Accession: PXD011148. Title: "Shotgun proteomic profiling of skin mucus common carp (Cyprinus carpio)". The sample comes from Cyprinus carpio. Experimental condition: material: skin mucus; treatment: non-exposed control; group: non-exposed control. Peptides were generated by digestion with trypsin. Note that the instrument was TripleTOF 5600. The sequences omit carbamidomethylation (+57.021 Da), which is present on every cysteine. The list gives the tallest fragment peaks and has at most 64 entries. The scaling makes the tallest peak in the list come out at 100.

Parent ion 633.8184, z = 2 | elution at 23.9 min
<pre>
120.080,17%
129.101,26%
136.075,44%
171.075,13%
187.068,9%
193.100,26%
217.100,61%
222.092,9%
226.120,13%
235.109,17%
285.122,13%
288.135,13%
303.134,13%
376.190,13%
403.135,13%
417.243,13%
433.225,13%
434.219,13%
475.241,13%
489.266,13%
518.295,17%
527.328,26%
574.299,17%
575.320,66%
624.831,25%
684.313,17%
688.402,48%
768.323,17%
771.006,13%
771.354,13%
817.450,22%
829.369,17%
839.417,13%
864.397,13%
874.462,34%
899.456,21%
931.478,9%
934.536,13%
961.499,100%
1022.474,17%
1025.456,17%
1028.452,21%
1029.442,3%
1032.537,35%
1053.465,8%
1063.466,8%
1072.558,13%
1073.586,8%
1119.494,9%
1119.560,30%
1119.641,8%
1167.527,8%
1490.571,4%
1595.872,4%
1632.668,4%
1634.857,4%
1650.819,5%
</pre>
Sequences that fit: {"FSASGELGTGNVK": "99%"}
Modified residues: none; Formula: C54H87N15O20; Precursor error: -2.3 ppm; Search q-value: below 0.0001; Taxon: Cyprinus carpio; Observed mass: 1265.622 Da; Order not fixed by the main ion series: G10-K13
Ions assigned:
<pre>
120.080,17% [F immonium]
129.101,26% [y1-H2O]
136.075,44% [unknown]
171.075,13% [unknown]
187.068,9% [unknown]
193.100,26% [unknown]
217.100,61% [b2-H2O]
222.092,9% [unknown]
226.120,13% [unknown]
235.109,17% [b2]
285.122,13% [unknown]
288.135,13% [b3-H2O]
303.134,13% [unknown]
376.190,13% [unknown]
403.135,13% [unknown]
417.243,13% [y4]
433.225,13% [unknown]
434.219,13% [unknown]
475.241,13% [unknown]
489.266,13% [unknown]
518.295,17% [y5]
527.328,26% [unknown]
574.299,17% [unknown]
575.320,66% [y6]
624.831,25% [unknown]
684.313,17% [unknown]
688.402,48% [y7]
768.323,17% [unknown]
771.006,13% [unknown]
771.354,13% [unknown]
817.450,22% [y8]
829.369,17% [unknown]
839.417,13% [unknown]
864.397,13% [unknown]
874.462,34% [y9]
899.456,21% [unknown]
931.478,9% [unknown]
934.536,13% [unknown]
961.499,100% [y10]
1022.474,17% [unknown]
1025.456,17% [unknown]
1028.452,21% [unknown]
1029.442,3% [unknown]
1032.537,35% [y11]
1053.465,8% [unknown]
1063.466,8% [unknown]
1072.558,13% [unknown]
1073.586,8% [unknown]
1119.494,9% [unknown]
1119.560,30% [y12]
1119.641,8% [unknown]
1167.527,8% [unknown]
1490.571,4% [unknown]
1595.872,4% [unknown]
1632.668,4% [unknown]
1634.857,4% [unknown]
1650.819,5% [unknown]
</pre>